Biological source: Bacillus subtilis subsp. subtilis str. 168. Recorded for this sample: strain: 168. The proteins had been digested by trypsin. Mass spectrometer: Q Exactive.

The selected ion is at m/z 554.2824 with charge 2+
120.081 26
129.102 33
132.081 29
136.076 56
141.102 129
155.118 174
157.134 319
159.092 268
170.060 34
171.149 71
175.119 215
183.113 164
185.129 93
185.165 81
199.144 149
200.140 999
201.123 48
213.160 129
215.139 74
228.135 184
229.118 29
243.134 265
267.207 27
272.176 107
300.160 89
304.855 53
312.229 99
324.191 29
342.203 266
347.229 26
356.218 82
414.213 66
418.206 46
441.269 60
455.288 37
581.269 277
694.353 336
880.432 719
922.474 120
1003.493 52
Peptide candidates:
#1 NIWIYQDR, probability 0.99
Precursor error: -0.6 ppm | Cleavages seen: 5 of 7 | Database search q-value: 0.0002 | From protein: Putative adenine deaminase YerA (yerA, O34909)
Assigned peaks:
mz,ion
200.140,a2
880.432,y6
694.353,y5
581.269,y4
159.092,W immonium
175.119,y1
228.135,b2
414.213,b3
136.076,Y immonium
418.206,y3